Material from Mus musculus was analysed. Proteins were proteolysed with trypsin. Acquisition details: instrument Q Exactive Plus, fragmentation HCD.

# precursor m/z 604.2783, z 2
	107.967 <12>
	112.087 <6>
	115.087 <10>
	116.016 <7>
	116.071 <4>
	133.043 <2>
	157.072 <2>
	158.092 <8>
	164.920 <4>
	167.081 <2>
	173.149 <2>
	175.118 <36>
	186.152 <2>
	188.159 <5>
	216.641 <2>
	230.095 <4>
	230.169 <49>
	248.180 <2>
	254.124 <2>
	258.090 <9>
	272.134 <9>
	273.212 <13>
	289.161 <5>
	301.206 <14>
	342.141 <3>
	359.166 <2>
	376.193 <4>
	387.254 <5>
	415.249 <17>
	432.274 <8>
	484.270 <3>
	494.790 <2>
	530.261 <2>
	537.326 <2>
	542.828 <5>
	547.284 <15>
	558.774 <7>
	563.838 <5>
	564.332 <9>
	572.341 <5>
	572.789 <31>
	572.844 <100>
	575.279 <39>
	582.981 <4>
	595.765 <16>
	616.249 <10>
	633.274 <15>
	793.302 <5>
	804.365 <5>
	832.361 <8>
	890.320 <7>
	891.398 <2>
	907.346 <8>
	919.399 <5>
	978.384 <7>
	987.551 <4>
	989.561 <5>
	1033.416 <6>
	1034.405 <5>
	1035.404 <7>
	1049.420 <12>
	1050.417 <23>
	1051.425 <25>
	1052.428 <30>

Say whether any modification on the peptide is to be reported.
Yes, it has a TMT 6/10/11-plex tag on the N-terminus, carbamidomethylation on C3 and carbamidomethylation on C5.

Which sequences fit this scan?
(+229.16)-ANC(+57.02)PC(+57.02)SNR (99%)

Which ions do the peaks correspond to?
112.09 = immonium R-NH3, 133.04 = immonium C(cam), 158.09 = y1-NH3, 175.12 = y1, 230.17 = cleaved tag, 272.13 = y2-NH3, 273.21 = a1, 289.16 = y2, 301.21 = b1, 359.17 = y3-NH3, 376.19 = y3, 387.25 = a2, 415.25 = b2, 547.28 = a3, 575.28 = b3, 595.77 = precursor-NH3^2+, 616.25 = y5-NH3, 633.27 = y5, 793.30 = y6, 804.37 = a5, 832.36 = b5, 890.32 = y7-NH3, 891.40 = a6, 907.35 = y7, 919.40 = b6

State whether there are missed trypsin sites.
The peptide contains none.

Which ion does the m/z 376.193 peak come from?
Peak at m/z 376.193, assigned y3: the last 3 residues (SNR), charge 1+.